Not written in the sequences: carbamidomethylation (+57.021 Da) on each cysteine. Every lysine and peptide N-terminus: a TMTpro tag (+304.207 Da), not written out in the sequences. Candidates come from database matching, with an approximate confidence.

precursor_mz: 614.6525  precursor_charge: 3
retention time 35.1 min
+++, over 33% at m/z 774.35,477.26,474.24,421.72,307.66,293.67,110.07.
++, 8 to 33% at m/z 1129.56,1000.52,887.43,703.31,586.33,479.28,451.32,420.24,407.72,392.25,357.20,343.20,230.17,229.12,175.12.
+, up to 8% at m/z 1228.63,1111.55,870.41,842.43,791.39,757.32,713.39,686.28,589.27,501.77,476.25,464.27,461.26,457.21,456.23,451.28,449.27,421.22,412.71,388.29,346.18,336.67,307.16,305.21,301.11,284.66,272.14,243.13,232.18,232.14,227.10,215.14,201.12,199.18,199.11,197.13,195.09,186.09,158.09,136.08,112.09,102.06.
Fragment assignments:
175.12: y1+
346.18: y3+
474.24: y4+
589.27: y5+
703.31: y6+
774.35: y7+
887.43: y8+
1000.52: y9+
1129.56: y10+
1228.63: y11+
420.24: b1+
477.26: b2+
307.66: b3++
713.39: b4+
357.20: b4++
842.43: b5+
421.72: b5++
158.09: y1-NH3+
272.14: y2-NH3+
456.23: y4-H2O+
457.21: y4-NH3+
686.28: y6-NH3+
757.32: y7-NH3+
870.41: y8-NH3+
1111.55: y10-H2O+
412.71: b5-H2O++
392.25: a1+
449.27: a2+
586.33: a3+
186.09: int AN
195.09: int GH
201.12: int VE-CO
215.14: int EI-CO
229.12: int VE
243.13: int EI
301.11: int AND
102.06: immonium E
110.07: immonium H
112.09: immonium R-NH3
305.21: whole tag
Suggested sequence: N[Deamidated]GHVEIIANDQGNR
Assignment confidence: 99%
Could also be: -
Modified residues: deamidation on N1
Elemental formula: C70[13C]7H125N23[15N]2O27
Share of listed intensity explained: 80%
Bonds covered: 12 of 13
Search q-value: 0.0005
Order not shown by the fragments: G12-N13

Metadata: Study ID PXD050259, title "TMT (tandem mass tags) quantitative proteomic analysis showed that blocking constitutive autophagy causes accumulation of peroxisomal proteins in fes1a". The sample is from Arabidopsis thaliana. Conditions of this sample: material: seedlings; medium: MS solid medium. Digestion was done with trypsin. Spectra were recorded on Q Exactive HF using HCD fragmentation.